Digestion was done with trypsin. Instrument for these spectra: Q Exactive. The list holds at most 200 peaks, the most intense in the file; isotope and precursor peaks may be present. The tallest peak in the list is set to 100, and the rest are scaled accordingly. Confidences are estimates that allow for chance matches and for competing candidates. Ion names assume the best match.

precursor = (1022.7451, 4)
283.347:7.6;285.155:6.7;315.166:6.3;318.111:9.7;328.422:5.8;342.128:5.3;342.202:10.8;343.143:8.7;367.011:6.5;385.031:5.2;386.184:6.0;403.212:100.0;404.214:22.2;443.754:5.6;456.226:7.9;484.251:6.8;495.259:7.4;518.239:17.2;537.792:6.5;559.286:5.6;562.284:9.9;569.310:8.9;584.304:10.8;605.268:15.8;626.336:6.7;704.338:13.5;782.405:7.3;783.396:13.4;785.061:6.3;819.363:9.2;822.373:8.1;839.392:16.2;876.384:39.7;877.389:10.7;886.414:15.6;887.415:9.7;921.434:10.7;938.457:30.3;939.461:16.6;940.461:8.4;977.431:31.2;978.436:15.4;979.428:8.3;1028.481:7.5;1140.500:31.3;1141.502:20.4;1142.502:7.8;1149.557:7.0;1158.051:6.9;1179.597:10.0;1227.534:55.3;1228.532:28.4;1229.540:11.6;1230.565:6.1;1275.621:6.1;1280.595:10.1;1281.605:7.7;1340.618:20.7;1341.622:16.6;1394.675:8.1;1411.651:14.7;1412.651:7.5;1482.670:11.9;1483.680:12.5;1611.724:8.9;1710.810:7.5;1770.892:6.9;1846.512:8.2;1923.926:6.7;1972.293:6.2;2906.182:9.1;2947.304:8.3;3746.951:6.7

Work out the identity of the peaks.
y_3 = 403.212; y_4 = 518.239; y_5 = 605.268; y_6 = 704.338; y_7 = 819.363; y_8 = 876.384; y_9 = 977.431; y_10 = 1140.500; y_11 = 1227.534; y_12 = 1340.618; y_13 = 1411.651; y_14 = 1482.670; y_15 = 1611.724; y_16 = 1710.810; y_19 = 1923.926; b_5 = 562.284; b_7 = 839.392; b_8 = 938.457; b_10 = 1149.557; b_11 = 1280.595; y_3-NH3 = 386.184; b_7-NH3 = 822.373; b_8-NH3 = 921.434; int. AGGV = 285.155; int. SLN = 315.166; int. GME = 318.111; int. PNM = 343.143; int. PNML = 456.226; int. PNMLL = 569.310; int. PNMLLG = 626.336; y_3 M+1 = 404.214; y_8 M+1 = 877.389; b_8 M+1 = 939.461; b_8 M+2 = 940.461; y_9 M+1 = 978.436; y_10 M+1 = 1141.502; y_10 M+2 = 1142.502; y_11 M+1 = 1228.532; y_11 M+2 = 1229.540; b_11 M+1 = 1281.605; y_12 M+1 = 1341.622; y_13 M+1 = 1412.651; y_14 M+1 = 1483.680

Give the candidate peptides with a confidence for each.
1. VFDSLNYVPNMLLGMEAAGAAGGVVEAAISYTGDVSDPMR - 99%

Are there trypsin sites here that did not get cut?
Count: 0.

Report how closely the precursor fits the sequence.
Against the calculated m/z of 1022.7417, the error is +3.3 ppm.

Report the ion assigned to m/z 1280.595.
m/z: 1280.595 | Ion: b_11 | Description: the first 11 residues (VFDSLNYVPNM), charge 1+